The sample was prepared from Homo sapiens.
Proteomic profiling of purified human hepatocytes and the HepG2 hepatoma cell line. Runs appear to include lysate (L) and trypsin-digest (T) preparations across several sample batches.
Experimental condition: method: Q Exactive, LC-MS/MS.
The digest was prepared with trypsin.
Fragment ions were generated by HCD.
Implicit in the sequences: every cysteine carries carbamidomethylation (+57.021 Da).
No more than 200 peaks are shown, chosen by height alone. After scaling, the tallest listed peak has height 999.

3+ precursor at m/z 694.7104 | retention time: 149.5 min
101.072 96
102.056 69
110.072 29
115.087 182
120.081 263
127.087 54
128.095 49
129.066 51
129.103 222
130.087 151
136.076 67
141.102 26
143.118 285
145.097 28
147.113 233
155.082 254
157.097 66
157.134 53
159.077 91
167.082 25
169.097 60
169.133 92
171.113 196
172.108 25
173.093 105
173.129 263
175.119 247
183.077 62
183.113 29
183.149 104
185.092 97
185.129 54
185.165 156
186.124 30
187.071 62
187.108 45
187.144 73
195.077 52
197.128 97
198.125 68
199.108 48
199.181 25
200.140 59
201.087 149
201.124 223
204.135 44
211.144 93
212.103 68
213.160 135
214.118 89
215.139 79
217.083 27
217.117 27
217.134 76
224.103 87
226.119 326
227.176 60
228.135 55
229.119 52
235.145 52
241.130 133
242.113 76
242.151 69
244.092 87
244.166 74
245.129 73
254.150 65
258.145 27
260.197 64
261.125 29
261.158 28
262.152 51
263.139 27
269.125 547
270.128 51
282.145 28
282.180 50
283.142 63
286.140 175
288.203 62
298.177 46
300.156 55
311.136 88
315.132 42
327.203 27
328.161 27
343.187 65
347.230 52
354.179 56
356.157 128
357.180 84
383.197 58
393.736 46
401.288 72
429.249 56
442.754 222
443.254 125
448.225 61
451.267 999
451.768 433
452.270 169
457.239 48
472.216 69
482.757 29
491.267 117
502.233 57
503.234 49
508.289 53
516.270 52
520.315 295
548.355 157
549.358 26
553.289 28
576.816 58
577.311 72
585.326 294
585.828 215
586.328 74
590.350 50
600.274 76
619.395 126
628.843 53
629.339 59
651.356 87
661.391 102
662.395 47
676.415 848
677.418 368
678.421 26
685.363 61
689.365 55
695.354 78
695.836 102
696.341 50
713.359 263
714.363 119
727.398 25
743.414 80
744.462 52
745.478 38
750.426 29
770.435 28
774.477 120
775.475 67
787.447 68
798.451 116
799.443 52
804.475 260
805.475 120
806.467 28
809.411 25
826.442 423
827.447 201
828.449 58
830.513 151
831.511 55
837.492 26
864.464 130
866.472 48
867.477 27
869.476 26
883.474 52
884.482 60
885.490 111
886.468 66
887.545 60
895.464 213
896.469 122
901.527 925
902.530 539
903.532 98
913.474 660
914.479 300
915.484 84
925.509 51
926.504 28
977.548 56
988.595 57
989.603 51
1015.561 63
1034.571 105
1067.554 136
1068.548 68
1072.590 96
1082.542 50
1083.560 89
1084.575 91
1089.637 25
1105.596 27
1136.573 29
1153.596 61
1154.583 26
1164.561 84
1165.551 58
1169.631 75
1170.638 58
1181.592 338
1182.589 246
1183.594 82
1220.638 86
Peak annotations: 175.119 y1; 288.203 y2; 401.288 y3; 548.355 y4; 619.395 y5; 676.415 y6; 804.475 y7; 901.527 y8; 451.267 y8++; 1015.561 y9; 508.289 y9++; 1072.590 y10; 585.326 y11++; 628.843 y12++; 187.071 b2; 472.216 b4; 600.274 b5; 713.359 b6; 357.180 b6++; 826.442 b7; 913.474 b8; 457.239 b8++; 1067.554 b10; 1181.592 b11; 787.447 y7-NH3; 442.754 y8-NH3++; 576.816 y11-NH3++; 809.411 b7-NH3; 895.464 b8-H2O; 1164.561 b11-NH3; 159.077 a2; 685.363 a6; 798.451 a7; 1153.596 a11; 127.087 int PG-CO; 129.066 int GA; 155.082 int PG; 157.097 int SP-CO; 167.082 int SP-H2O; 173.093 int AE-CO; 173.129 int LS-CO; 183.077 int AE-H2O; 183.113 int LS-H2O; 185.092 int SP; 198.125 int PQ-CO; 199.181 int LL-CO; 201.087 int AE; 201.124 int LS; 212.103 int NP; 224.103 int SPG-H2O; 226.119 int PQ; 227.176 int LL; 242.113 int SPG; 242.151 int QL; 261.158 int FL; 269.125 int PGN; 283.142 int PQG; 298.177 int LSP; 354.179 int PQGA; 356.157 int SPGN; 101.072 Q immonium; 102.056 E immonium; 120.081 F immonium; 270.128 int PGN 13C; 443.254 y8-NH3++ 13C; 451.768 y8++ 13C; 452.270 y8++ 13C2; 549.358 y4 13C; 585.828 y11++ 13C; 586.328 y11++ 13C2; 629.339 y12++ 13C; 677.418 y6 13C; 678.421 y6 13C2; 714.363 b6 13C; 805.475 y7 13C; 827.447 b7 13C; 828.449 b7 13C2; 896.469 b8-H2O 13C; 902.530 y8 13C; 903.532 y8 13C2; 914.479 b8 13C; 915.484 b8 13C2; 1068.548 b10 13C; 1182.589 b11 13C; 1183.594 b11 13C2
Putative peptide: DAERQLLSPGNPQGAFLIR
Estimated probability: 99%
PTMs: none | Elemental formula: C91H148N28O28 | Theoretical neutral mass: 2081.1018 Da | Cleavages seen: 16 of 18 | Taxon: Homo sapiens | Residues the ladder does not order: D1-A2, E3-R4